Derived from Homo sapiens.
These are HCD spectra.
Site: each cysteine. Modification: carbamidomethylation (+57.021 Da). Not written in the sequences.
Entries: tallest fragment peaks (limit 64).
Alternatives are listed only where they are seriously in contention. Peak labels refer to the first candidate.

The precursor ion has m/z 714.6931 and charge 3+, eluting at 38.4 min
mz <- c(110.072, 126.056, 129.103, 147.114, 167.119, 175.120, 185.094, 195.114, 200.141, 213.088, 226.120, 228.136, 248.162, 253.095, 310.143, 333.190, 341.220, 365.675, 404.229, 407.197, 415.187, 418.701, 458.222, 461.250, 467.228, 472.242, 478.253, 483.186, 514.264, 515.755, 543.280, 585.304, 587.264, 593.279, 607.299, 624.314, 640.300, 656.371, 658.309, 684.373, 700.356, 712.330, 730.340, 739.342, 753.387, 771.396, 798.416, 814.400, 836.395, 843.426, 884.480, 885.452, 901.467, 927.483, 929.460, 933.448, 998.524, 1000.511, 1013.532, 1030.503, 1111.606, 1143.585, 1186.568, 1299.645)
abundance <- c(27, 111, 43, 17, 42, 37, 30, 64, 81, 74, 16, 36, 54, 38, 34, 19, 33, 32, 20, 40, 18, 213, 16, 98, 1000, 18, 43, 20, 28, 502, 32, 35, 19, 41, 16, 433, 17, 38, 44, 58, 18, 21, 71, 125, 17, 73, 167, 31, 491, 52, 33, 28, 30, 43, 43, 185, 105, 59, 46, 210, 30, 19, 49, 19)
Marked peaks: 167.12 (PP-28 internal); 175.12 (y1); 185.09 (PD-28 internal); 195.11 (PP internal); 200.14 (a2); 213.09 (PD internal); 228.14 (b2); 310.14 (PPD internal); 333.19 (y3); 341.22 (b3); 404.23 (y4); 407.20 (PPPD internal); 415.19 (DDLA internal); 418.70 (y8^2); 458.22 (y9-18^2); 461.25 (y5); 467.23 (y9^2); 472.24 (LDKD internal); 515.76 (y10^2); 624.31 (y6); 739.34 (y7); 814.40 (b7); 836.40 (y8); 843.43 (y16^2); 927.48 (b8); 933.45 (y9); 998.52 (b9); 1030.50 (y10); 1111.61 (b10); 1143.59 (y11)
Candidate peptides:
1. NLLDKDDLAIPPPDYGAASR at M+1 (fairly high)
PTMs: none
Calculated mass: 2140.0800 Da
Share of listed intensity explained: 74%
Cleavages seen: 15 of 19
Source protein: BAR/IMD domain-containing adapter protein 2 (BAIAP2, Q9UQB8)
Species: Homo sapiens
Precursor neutral mass: 2141.057 Da (M+1 peak)
Order taken from the database: N1-L2, K5-D7, A18-S19